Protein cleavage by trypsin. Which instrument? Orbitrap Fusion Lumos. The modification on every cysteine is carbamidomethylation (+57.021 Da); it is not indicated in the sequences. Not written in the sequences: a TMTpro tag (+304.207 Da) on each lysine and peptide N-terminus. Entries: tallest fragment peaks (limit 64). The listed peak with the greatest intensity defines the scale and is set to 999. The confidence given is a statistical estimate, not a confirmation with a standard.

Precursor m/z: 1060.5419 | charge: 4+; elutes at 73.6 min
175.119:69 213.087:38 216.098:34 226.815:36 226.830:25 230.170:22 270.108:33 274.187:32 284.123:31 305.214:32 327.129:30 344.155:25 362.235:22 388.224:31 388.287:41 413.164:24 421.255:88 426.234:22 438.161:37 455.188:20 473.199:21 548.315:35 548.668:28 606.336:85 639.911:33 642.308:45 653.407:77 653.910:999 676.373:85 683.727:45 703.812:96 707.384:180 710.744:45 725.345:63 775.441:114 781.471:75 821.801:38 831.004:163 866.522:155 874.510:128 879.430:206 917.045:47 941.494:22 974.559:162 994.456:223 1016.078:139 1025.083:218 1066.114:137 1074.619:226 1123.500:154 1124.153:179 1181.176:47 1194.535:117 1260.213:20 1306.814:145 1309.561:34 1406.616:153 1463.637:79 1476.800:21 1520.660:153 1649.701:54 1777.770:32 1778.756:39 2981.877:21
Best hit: GWQVVKPGTVATDTVVNTGAEGGPDAEN(+0.98)GDTGQFVR [near certain, 99%]
Formula: C171[13C]14H290N46[15N]4O63 | Precursor error: +0.2 ppm | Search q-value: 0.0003
Assigned peaks: y_1+ +R (175.119), y_2+ +V (274.187), y_3+ +F (421.255), y_5+ +GQ (606.336), y_6+ +T (707.384), y_8+ +GD (879.430), y_9+ +N(+0.98) (994.456), y_10+ +E (1123.500), y_11+ +A (1194.535), y_12+ +D (1309.561), y_13+ +P (1406.616), y_13++ (703.812), y_14+ +G (1463.637), y_15+ +G (1520.660), y_16+ +E (1649.701), y_18+ +GA (1777.770), b_1+ +G (362.235), b_2+ +W (548.315), b_3+ +Q (676.373), b_4+ +V (775.441), b_5+ +V (874.510), b_6+ +K (1306.814), b_6++ (653.910), b_9++ +PGT (781.471), b_10++ +V (831.004), b_11++ +A (866.522), b_12++ +T (917.045), b_13++ +D (974.559), b_14++ +T (1025.083), b_15++ +V (1074.619), b_16++ +V (1124.153), b_17++ +N (1181.176), b_19++ +TG (1260.213), b_14-H2O++ (1016.078), b_15-NH3++ (1066.114), PD internal (213.087), NT internal (216.098), GPD internal (270.108), PDA internal (284.123), GGPD internal (327.129), NTGA internal (344.155), PDAE internal (413.164), PGTVA internal (426.234), cleaved tag (305.214)